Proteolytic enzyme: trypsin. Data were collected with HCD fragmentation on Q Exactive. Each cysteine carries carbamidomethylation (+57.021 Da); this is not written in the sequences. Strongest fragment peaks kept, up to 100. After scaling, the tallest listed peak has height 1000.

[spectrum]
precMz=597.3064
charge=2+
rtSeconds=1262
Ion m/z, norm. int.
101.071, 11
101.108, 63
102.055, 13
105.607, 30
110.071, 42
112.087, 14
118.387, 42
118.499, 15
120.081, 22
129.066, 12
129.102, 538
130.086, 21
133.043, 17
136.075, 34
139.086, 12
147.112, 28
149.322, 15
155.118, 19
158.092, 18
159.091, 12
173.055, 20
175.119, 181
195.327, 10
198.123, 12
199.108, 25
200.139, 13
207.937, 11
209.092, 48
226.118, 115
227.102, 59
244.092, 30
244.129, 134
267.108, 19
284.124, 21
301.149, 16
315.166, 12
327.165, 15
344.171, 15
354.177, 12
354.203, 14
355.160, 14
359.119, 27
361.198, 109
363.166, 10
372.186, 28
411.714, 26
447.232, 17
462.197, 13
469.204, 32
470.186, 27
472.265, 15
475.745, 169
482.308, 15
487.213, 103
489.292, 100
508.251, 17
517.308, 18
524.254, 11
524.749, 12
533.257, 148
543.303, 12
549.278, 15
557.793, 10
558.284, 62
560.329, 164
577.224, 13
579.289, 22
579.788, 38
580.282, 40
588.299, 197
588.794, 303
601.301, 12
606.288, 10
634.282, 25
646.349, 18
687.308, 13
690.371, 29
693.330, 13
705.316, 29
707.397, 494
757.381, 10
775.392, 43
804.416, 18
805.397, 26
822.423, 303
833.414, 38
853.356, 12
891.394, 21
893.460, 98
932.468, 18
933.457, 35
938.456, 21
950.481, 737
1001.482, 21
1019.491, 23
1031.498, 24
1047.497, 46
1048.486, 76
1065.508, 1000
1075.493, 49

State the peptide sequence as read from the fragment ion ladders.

The neutral mass is 1192.598 Da for the 2+ precursor at m/z 597.3064.

The y-ion series, read from the C-terminus, with a start of 19.018 (water plus a proton):
y1 175.119: +156.101 = R
y2 361.198: +186.079 = W
y3 489.292: +128.094 = K
y4 560.329: +71.037 = A
y5 707.397: +147.068 = F
y6 822.423: +115.026 = D
y7 893.460: +71.037 = A
y8 950.481: +57.021 = G
y9 1065.508: +115.027 = D
Beyond the last y ion, up to the whole peptide (MH+): 128.10 = K

b series read N-terminus first; origin at a proton (1.007):
b2 244.129: +243.122 = possibly D + K, or R + S
b3 301.149: +57.020 = G
b4 372.186: +71.037 = A
b5 487.213: +115.027 = D
b6 634.282: +147.069 = F
b7 705.316: +71.034 = A
b8 833.414: +128.098 = K
b9 1019.491: +186.077 = W
From the end of the b ladder to the whole peptide (MH+, less water): 156.10 = R

It matches KDGADFAKWR, which is 1192.599 Da by calculation.

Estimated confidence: 99%
What each peak is: int GA-28 at 101.071, a(1) at 101.108, R-17 immonium at 112.087, F immonium at 120.081, int GA at 129.066, y(1)-17 at 158.092, W immonium at 159.091, int DG at 173.055, y(1) at 175.119, int AK at 200.139, b(2)-18 at 226.118, b(2)-17 at 227.102, int DGA at 244.092, b(2) at 244.129, b(3)-17 at 284.124, b(3) at 301.149, y(2)-17 at 344.171, b(4)-18 at 354.177, y(5)^2 at 354.203, b(4)-17 at 355.160, int DGAD at 359.119, y(2) at 361.198, b(4) at 372.186, y(6)^2 at 411.714, y(7)^2 at 447.232, b(5)-18 at 469.204, b(5)-17 at 470.186, y(3)-17 at 472.265, y(8)^2 at 475.745, b(5) at 487.213, y(3) at 489.292, y(9)-18^2 at 524.254, y(9)-17^2 at 524.749, y(9)^2 at 533.257, y(4)-17 at 543.303, y(4) at 560.329, parent-18^2 at 588.299, parent-17^2 at 588.794, a(6) at 606.288, b(6) at 634.282, b(7)-18 at 687.308, y(5)-17 at 690.371, b(7) at 705.316, y(5) at 707.397, y(6)-18 at 804.416, y(6)-17 at 805.397, y(6) at 822.423, b(8) at 833.414, y(7) at 893.460, y(8)-18 at 932.468, y(8)-17 at 933.457, y(8) at 950.481, b(9)-18 at 1001.482, b(9) at 1019.491, y(9)-18 at 1047.497, y(9)-17 at 1048.486, y(9) at 1065.508
Probable co-eluting peptide: HELQANCYEEVKDR, 3+, precursor 597.61. Ions: b(2) at 267.108, b(4) at 508.251, y(4) at 517.308, b(5) at 579.289, y(5) at 646.349, b(6) at 693.330, y(6) at 775.392, b(7) at 853.356, y(7) at 938.456